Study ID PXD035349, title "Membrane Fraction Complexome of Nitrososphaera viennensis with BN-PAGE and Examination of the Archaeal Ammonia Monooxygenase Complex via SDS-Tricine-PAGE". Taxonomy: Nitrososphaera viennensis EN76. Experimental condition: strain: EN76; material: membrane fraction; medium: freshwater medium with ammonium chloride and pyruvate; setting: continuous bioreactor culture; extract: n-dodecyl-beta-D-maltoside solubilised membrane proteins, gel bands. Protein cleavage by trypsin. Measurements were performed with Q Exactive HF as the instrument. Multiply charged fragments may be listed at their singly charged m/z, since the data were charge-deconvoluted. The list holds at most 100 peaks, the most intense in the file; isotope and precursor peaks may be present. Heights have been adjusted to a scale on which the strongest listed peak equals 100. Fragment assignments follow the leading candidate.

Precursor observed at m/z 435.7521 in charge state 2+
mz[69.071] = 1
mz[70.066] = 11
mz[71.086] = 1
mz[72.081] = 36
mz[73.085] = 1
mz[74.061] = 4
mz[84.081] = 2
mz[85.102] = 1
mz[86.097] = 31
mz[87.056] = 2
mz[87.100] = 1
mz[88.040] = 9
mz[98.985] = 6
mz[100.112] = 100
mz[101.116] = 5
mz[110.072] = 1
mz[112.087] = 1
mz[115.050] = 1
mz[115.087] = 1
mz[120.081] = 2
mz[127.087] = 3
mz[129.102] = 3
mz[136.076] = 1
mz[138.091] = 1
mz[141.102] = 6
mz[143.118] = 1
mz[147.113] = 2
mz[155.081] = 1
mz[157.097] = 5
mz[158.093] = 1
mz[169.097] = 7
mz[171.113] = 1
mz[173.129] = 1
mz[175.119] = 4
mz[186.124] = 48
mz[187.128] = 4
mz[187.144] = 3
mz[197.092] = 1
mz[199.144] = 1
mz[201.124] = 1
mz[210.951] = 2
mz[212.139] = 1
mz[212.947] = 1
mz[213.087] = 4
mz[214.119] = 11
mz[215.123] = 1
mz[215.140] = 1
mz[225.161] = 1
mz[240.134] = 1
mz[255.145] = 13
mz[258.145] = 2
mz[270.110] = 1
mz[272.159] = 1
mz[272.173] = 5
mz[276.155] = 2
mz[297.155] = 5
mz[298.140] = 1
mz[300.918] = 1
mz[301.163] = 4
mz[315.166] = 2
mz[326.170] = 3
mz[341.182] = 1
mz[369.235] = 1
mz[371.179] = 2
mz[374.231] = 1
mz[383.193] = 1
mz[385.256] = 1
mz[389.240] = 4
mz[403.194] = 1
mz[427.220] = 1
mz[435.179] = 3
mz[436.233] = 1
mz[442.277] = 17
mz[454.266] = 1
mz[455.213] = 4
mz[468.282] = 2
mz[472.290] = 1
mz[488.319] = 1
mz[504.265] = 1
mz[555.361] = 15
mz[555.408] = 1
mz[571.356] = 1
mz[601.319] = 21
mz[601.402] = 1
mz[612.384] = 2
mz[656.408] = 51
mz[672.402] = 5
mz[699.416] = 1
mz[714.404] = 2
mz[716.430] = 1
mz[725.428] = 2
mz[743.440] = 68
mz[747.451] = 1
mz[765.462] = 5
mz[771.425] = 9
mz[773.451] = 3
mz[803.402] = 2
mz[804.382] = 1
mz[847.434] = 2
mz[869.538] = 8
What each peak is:
ion	m/z
y1 +K	147.113
y2 +E	276.155
y3 +I	389.240
y4 +D	504.265
y5 +P	601.319
y5 2+	301.163
y6 +L	714.404
y7 +G	771.425
b2 +VG	157.097
y2-H2O	258.145
a2	129.102
int. LPD	326.170
int. GLPD	383.193
int. PDIE	455.213
Imm-P	70.066
Imm-V	72.081
Imm-K-NH3	84.081
Imm-L/I	86.097
Imm-D	88.040
Imm-V isotope	73.085
Imm-L/I isotope	87.100
Putative IDs:
  VGLPDIEK (high, 99%)
Elemental formula: C39H67N9O13; Matched intensity: 25%; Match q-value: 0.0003; Protein: Copper-exporting P-type ATPase A (copA1, A0A060HNB6); Organism: Nitrososphaera viennensis; Observed mass: 869.490 Da; Order not fixed by the main ion series: none